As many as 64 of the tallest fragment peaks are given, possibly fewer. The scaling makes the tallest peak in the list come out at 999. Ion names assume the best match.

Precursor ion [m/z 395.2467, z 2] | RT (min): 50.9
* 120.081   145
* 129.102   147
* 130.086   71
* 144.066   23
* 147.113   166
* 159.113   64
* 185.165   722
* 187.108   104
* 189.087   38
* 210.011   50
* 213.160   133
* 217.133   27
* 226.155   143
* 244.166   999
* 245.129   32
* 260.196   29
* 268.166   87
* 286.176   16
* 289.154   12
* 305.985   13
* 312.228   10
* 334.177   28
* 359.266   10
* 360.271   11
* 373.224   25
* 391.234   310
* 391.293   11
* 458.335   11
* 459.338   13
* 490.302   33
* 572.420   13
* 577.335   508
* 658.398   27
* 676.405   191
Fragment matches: 147.113 is y(1), 244.166 is y(2), 391.234 is y(3), 490.302 is y(4), 577.335 is y(5), 676.405 is y(6), 213.160 is b(2), 129.102 is y(1)-18, 130.086 is y(1)-17, 226.155 is y(2)-18, 373.224 is y(3)-18, 658.398 is y(6)-18, 185.165 is a(2), 159.113 is int. VS-28, 187.108 is int. VS, 217.133 is int. FP-28, 245.129 is int. FP, 268.166 is int. VSV-18, 286.176 is int. VSV, 334.177 is int. SVF, 120.081 is imm. F
Proposed peptide: IVSVFPK
Confidence: confident, 99%
Elemental formula: C39H64N8O9
Monoisotopic mass: 788.4796 Da
Precursor error: -1.0 ppm
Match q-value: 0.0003
Protein match: Ornithine cyclodeaminase (CD630_05440, Q188Y6)
Species: Clostridioides difficile
Measured neutral mass: 788.479 Da
Residues whose order the peaks leave open: none

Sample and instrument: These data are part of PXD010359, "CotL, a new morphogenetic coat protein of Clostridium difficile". The sample material stems from Clostridioides difficile 630. Conditions of this sample: strain: 630; material: spores; extract: total spore proteins, urea 8 M. The peptides come from proteins digested with trypsin. Fragmentation was carried out by HCD, with Q Exactive HF as the instrument.